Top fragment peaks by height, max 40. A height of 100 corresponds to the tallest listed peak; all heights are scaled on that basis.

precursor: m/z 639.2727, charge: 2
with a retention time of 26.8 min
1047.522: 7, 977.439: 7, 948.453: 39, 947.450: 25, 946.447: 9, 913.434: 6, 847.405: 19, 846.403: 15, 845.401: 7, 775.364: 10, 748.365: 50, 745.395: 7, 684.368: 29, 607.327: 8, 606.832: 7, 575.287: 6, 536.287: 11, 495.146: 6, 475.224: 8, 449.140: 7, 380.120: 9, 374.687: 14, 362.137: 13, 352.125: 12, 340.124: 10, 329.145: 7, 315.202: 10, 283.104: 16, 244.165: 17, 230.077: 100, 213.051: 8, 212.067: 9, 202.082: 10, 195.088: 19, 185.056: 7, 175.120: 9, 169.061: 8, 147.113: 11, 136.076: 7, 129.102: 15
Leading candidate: EGNGGDPDTLM[+15.9949]R
Conf.: highly likely
Modifications: oxidation on M11
Chemical formula: C49H80N16O22S
From protein: Peptide-methionine (S)-S-oxide reductase (Esi_0004_0262, D8LMK2)
Measured neutral mass: 1276.531 Da
Annotated peaks: {"175.12": "y1", "536.29": "y4", "748.37": "y6", "374.69": "y6^2", "977.44": "y9", "684.37": "y6-CH4SO", "913.43": "y9-CH4SO", "169.06": "b2-H2O", "283.10": "b3-H2O", "340.12": "b4-H2O", "230.08": "int(GGD)"}

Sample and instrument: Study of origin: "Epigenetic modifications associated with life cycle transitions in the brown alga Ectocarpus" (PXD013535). This one is from Ectocarpus siliculosus. Conditions of this sample: strain: Ec32; material: histones from isolated nuclei; extract: acid-extracted histones, SDS-PAGE gel band, protease digest. Protease: trypsin. Instrument: Q Exactive HF-X; fragmentation: HCD.